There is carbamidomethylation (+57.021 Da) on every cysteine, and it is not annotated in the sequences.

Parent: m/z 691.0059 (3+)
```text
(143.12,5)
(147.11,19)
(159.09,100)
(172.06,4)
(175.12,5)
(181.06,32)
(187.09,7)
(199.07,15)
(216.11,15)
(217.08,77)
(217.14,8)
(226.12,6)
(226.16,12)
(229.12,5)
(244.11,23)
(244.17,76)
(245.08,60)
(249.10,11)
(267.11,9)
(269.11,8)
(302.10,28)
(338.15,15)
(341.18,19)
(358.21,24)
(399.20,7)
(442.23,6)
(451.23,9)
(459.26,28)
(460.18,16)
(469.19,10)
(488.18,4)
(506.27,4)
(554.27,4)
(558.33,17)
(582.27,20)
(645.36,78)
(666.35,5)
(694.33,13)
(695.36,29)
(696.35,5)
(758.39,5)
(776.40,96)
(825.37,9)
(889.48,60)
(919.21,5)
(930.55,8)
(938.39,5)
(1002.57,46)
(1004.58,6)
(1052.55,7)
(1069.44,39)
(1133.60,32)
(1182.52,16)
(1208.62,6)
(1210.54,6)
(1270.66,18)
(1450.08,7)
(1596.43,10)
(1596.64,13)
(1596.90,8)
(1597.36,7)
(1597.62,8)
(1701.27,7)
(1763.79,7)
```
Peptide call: DEGWLAEHMLIMSVTNPK - almost certain
Modifications: none
Chemical formula: C91H143N23O28S2
Calculated monoisotopic mass: 2069.9914 Da
Backbone bonds with an ion: 14 of 17
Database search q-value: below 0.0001
Observed mass: 2069.996 Da
Stretches of unproven order: D1-E2, L5-E7
Explained peaks: {"y1": 147.11, "y2": 244.17, "y3": 358.21, "y4": 459.26, "y5": 558.33, "y6": 645.36, "y7": 776.40, "y8": 889.48, "y9": 1002.57, "y10": 1133.60, "y11": 1270.66, "b2": 245.08, "b3": 302.10, "b4": 488.18, "b9": 1069.44, "b10": 1182.52, "y2-H2O": 226.16, "y3-NH3": 341.18, "y4-NH3": 442.23, "y7-H2O": 758.39, "a2": 217.08, "a4": 460.18, "internal GW-CO": 216.11, "internal GW": 244.11, "internal EH-H2O": 249.10, "internal EH": 267.11, "internal HM": 269.11, "internal AEH": 338.15, "internal LAEH": 451.23, "internal AEHM": 469.19, "imm W": 159.09}

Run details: Derived from Schistosoma mansoni. Recorded for this sample: material: esophageal fragment; time: adult, 45 days after mouse infection. The peptides come from proteins digested with trypsin.